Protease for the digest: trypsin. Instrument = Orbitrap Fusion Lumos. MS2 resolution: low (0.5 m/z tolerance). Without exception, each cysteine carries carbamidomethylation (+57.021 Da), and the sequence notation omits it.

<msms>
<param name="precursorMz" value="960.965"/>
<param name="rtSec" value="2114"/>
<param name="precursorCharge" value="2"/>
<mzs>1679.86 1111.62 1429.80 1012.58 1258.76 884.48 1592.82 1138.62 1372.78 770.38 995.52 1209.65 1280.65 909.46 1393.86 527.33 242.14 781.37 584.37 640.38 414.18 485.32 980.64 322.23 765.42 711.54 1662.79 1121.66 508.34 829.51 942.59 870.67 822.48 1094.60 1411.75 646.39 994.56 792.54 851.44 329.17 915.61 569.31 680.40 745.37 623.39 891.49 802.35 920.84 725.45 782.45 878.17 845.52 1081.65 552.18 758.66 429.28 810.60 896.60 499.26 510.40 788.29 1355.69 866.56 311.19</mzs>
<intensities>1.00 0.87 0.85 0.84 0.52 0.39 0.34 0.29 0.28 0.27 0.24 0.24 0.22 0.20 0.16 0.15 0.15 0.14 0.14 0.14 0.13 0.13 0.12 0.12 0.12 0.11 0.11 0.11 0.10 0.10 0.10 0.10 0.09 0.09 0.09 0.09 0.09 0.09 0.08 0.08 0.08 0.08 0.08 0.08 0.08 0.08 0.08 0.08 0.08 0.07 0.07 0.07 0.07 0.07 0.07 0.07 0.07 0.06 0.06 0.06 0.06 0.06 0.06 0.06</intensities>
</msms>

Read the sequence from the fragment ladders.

The precursor, m/z 960.965 with charge state 2+, has neutral mass 1919.915 Da.

Here is the y series, read from the C-terminus and starting from water plus a proton (19.018):
y2 322.23: +303.21 = a gap that may be F + R, or M(+15.99) + R (this step gives no order)
y3 485.32: +163.09 = Y
y4 584.37: +99.05 = V
y? 770.38: +186.01 = a gap that may be W, or A + D, or E + G, or S + V (this step gives no order)
y? 884.48: +114.10 = N
y? 1012.58: +128.10 = K/Q
y? 1111.62: +99.04 = V
y? 1258.76: +147.14 = F
y? 1372.78: +114.02 = N
y? 1429.80: +57.02 = G
y? 1592.82: +163.02 = Y
y? 1679.86: +87.04 = S
Step from the last y ion to MH+: 241.06 = a gap that may be K/Q + L/I (this step gives no order)

Stepping through the b ions from the N-terminus, beginning from a proton (1.007):
b2 242.14: +241.13 = a gap that may be K/Q + L/I (this step gives no order)
b3 329.17: +87.03 = S
b? 810.60: +481.43 = an unread stretch
b? 909.46: +98.86 = V

Combined: [241.13]SYGNFV(K/Q)N[186.01]VY[303.21]. These steps give only the mass of each gap.

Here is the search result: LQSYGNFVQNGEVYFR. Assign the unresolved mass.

- LQ: calculated 241.143, observed 241.13
- GE: calculated 186.064, observed 186.01
- FR: calculated 303.170, observed 303.21
The peptide's calculated mass is 1919.917 Da.

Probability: 0.99
Matched peaks:
m/z 322.23: y2
m/z 485.32: y3
m/z 584.37: y4
m/z 770.38: y6
m/z 884.48: y7
m/z 1012.58: y8
m/z 1111.62: y9
m/z 1258.76: y10
m/z 1372.78: y11
m/z 1429.80: y12
m/z 1592.82: y13
m/z 1679.86: y14
m/z 242.14: b2
m/z 329.17: b3
m/z 810.60: b7
m/z 909.46: b8
m/z 866.56: y7-H2O
m/z 994.56: y8-H2O
m/z 995.52: y8-NH3
m/z 1094.60: y9-NH3
m/z 1355.69: y11-NH3
m/z 1411.75: y12-H2O
m/z 1662.79: y14-NH3
m/z 311.19: b3-H2O
m/z 646.39: b6-NH3
m/z 792.54: b7-H2O
m/z 891.49: b8-H2O